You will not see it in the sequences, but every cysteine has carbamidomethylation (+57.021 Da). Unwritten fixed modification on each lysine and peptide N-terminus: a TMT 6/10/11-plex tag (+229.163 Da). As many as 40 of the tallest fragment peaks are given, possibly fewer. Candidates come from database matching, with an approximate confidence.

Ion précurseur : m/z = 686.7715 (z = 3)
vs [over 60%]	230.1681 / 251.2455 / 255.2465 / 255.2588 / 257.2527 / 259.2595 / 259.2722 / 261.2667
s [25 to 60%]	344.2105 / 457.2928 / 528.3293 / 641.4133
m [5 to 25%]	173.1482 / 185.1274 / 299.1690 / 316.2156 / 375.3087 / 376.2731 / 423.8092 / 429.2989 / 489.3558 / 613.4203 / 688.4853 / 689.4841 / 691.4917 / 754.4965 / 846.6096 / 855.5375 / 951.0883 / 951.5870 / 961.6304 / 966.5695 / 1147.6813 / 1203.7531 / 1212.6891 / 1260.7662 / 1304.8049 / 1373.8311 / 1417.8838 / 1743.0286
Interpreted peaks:
  376.2731 y1+
  489.3558 y2+
  846.6096 y3+
  423.8092 y3++
  961.6304 y4+
  1203.7531 y6+
  1304.8049 y7+
  1417.8838 y8+
  344.2105 b1+
  457.2928 b2+
  528.3293 b3+
  641.4133 b4+
  754.4965 b5+
  855.5375 b6+
  1212.6891 b9+
  966.5695 b7-H2O+
  316.2156 a1+
  429.2989 a2+
  613.4203 a4+
  230.1681 tag ion
First choice: NIALITEIDKLK
Assignment confidence: 99%
Elemental formula: C86[13C]12H171N18[15N]3O25
Precursor error: -6.9 ppm
Bond coverage: 10 of 11

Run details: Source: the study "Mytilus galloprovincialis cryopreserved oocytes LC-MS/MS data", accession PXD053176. The sample analysed here came from Mytilus galloprovincialis. Experimental condition: material: oocytes; multiplexed conditions: seawater control, DMSO 1.5 M, ethylene glycol 1.5 M, each cryoprotectant with flash freezing or monitored slow freezing; fraction: 7. The protein sample was treated with trypsin for digestion. MS/MS acquired on LTQ Orbitrap Elite.